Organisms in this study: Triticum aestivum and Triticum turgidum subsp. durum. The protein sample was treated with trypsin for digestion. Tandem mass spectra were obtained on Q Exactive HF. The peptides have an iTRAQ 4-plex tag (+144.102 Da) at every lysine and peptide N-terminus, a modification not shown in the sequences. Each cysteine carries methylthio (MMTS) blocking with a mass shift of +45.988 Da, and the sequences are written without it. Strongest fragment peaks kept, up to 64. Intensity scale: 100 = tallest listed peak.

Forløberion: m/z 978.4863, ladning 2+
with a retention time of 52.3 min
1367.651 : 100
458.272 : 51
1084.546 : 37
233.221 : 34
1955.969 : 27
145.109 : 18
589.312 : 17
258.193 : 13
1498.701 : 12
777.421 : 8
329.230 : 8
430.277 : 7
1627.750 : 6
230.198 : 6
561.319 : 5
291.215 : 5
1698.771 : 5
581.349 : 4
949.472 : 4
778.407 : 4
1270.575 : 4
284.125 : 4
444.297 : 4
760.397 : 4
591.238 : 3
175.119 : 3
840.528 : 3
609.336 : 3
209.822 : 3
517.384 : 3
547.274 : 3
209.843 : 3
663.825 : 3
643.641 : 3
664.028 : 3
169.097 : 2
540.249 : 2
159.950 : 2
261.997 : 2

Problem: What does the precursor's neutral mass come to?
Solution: M = (m/z − 1.00728) × 2 = 1954.958 Da.

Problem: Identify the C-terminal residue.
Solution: The residue is arginine (R).

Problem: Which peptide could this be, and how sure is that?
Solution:
* LAEMPADSGYPAYLASR: almost certain

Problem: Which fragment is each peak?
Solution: 175.119 (y1) | 609.336 (y5) | 777.421 (y7) | 1084.546 (y10) | 1367.651 (y13) | 1498.701 (y14) | 1627.750 (y15) | 1698.771 (y16) | 258.193 (b1) | 329.230 (b2) | 458.272 (b3) | 589.312 (b4) | 760.397 (y7-NH3) | 230.198 (a1) | 430.277 (a3) | 561.319 (a4) | 1955.969 (p) | 169.097 (int PA) | 284.125 (int PAD) | 591.238 (int PADSGY) | 145.109 (tag ion)

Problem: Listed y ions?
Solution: y1, y5, y7, y10, y13, y14, y15 and y16.

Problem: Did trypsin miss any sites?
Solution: No missed cleavages.

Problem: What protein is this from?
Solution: V-type proton ATPase catalytic subunit A (TRITD_7Bv1G205850, A0A9R1AB88, Triticum turgidum), residues 424 to 440 (not unique: other genes encoding it, 5).

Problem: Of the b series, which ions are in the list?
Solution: b1, b2, b3 and b4.